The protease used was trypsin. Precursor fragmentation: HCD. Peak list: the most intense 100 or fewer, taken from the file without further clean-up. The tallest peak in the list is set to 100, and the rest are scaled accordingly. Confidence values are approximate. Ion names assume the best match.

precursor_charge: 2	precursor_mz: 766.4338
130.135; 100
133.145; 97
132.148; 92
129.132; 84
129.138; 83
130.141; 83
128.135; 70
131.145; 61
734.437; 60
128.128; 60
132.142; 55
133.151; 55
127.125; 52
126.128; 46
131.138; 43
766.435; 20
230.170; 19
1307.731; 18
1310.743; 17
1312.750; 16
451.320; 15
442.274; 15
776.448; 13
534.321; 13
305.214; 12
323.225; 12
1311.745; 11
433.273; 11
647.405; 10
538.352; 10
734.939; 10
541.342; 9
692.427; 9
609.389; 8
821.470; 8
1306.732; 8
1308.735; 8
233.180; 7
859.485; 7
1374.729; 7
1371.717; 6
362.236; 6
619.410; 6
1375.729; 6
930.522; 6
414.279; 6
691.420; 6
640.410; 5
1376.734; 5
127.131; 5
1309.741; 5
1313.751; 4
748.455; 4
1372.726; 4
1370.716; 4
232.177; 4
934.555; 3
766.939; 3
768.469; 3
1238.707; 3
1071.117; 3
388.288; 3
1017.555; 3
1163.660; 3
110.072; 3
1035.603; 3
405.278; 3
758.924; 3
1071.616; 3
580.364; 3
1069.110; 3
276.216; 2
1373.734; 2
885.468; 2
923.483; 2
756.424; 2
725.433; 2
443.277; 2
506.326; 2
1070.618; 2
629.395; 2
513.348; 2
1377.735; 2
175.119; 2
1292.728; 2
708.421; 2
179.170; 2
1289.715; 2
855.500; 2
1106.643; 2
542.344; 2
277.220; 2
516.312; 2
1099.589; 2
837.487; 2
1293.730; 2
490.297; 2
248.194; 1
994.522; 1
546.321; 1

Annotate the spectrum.
451.320  y1
538.352  y2
609.389  y3
756.424  y4
885.468  y5
362.236  b1
433.273  b2
534.321  b3
647.405  b4
776.448  b5
923.483  b6
994.522  b7
692.427  y4-CH4SO
821.470  y5-CH4SO
934.555  y6-CH4SO
1035.603  y7-CH4SO
1106.643  y8-CH4SO
516.312  b3-H2O
629.395  b4-H2O
859.485  b6-CH4SO
930.522  b7-CH4SO
1017.555  b8-CH4SO
405.278  a2
506.326  a3
619.410  a4
748.455  a5
734.437  precursor-CH4SO++
766.435  precursor++
305.214  cleaved tag
126.128  reporter ion
127.125  reporter ion
127.131  reporter ion
128.128  reporter ion
128.135  reporter ion
129.132  reporter ion
129.138  reporter ion
130.135  reporter ion
130.141  reporter ion
131.138  reporter ion
131.145  reporter ion
132.142  reporter ion
132.148  reporter ion
133.145  reporter ion
133.151  reporter ion
734.939  precursor-CH4SO++ M+1
766.939  precursor++ M+1

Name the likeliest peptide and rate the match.
[TMTpro]-GATIEM[Oxidation]ASK[TMTpro] (confident)

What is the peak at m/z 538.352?
The ion y2 gives the peak at m/z 538.352; it corresponds to the last 2 residues (SK), charge 1+.

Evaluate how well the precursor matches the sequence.
We calculate m/z 766.4359, so the error is -2.8 ppm.

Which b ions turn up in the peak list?
b1, b2, b3, b4, b5, b6 and b7.